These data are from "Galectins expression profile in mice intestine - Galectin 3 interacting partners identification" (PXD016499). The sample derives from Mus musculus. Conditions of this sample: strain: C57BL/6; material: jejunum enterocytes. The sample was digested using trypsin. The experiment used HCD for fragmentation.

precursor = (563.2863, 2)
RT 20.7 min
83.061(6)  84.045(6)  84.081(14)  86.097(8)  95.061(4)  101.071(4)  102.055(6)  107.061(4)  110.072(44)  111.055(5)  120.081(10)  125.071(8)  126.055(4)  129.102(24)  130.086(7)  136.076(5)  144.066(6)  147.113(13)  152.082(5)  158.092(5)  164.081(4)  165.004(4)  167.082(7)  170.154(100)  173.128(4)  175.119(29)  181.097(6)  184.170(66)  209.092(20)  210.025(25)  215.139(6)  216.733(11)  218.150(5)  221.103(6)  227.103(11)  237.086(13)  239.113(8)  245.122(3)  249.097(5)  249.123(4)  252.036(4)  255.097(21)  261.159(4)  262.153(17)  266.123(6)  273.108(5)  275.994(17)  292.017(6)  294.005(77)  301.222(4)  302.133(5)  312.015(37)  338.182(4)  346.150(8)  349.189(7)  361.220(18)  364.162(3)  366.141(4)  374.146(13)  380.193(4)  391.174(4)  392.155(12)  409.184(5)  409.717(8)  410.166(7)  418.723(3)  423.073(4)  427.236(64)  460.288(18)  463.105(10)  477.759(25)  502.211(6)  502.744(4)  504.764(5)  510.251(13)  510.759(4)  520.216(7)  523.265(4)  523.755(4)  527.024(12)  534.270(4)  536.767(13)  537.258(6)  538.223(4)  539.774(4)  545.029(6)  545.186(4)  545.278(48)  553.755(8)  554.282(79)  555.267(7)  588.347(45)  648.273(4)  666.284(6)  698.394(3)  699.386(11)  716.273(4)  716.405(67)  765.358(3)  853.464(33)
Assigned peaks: [(175.119, "y1 +R"), (262.153, "y2 +S"), (361.220, "y3 +V"), (460.288, "y4 +V"), (588.347, "y5 +Q"), (716.405, "y6 +Q"), (853.464, "y7 +H"), (427.236, "y7 2+"), (477.759, "y8 2+ +T"), (273.108, "b2 +[Acetyl]-ET"), (410.166, "b3 +H"), (538.223, "b4 +Q"), (666.284, "b5 +Q"), (765.358, "b6 +V"), (158.092, "y1-NH3"), (245.122, "y2-NH3"), (698.394, "y6-H2O"), (699.386, "y6-NH3"), (418.723, "y7-NH3 2+"), (255.097, "b2-H2O"), (392.155, "b3-H2O"), (520.216, "b4-H2O"), (648.273, "b5-H2O"), (144.066, "a1"), (554.282, "precursor-H2O 2+"), (84.045, "immonium E-H2O"), (101.071, "immonium Q"), (102.055, "immonium E"), (110.072, "immonium H")]
Top candidate: [Acetyl]-ETHQQVVSR
Match probability: 80%
Lower-ranked matches: none